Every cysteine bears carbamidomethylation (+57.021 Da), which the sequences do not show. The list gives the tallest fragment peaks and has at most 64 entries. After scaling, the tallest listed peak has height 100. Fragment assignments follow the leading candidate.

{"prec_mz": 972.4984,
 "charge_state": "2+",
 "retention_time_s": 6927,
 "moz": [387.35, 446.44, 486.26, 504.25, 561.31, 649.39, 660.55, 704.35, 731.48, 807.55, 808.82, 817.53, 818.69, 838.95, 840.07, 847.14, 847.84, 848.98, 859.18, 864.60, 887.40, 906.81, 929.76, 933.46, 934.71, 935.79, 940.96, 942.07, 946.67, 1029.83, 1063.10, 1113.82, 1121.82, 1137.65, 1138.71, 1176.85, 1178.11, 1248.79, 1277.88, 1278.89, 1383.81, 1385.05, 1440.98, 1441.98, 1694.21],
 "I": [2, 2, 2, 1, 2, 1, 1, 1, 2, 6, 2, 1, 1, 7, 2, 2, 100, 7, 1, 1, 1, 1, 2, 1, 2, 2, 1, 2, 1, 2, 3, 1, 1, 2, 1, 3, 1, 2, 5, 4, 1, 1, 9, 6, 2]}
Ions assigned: 486.26 -> b5-H2O, 561.31 -> y4, 807.55 -> y6, 847.84 -> y15++, 1176.85 -> y10, 1277.88 -> y11, 1278.89 -> y11 isotope, 1440.98 -> y12, 1441.98 -> y12 isotope
Interpretation: SYPGVYTNVGVFVDWIK
Chance of being right: 99%
Mods: none
Calculated mass: 1942.9829 Da
Bond coverage: 6 of 16
From protein: Ovochymase 1 (OVCH2, A0A8V0ZIX6)
Neutral mass: 1942.982 Da

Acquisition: Organism(s): Gallus gallus. The sample: strain: Lohmann Tradition laying hens; material: egg vitelline membrane; time: 28 days storage; treatment: storage at 4 °C. Proteins were proteolysed with trypsin. The data come from LTQ Orbitrap Velos. Fragments were measured at unit resolution, so match them within 0.5 m/z.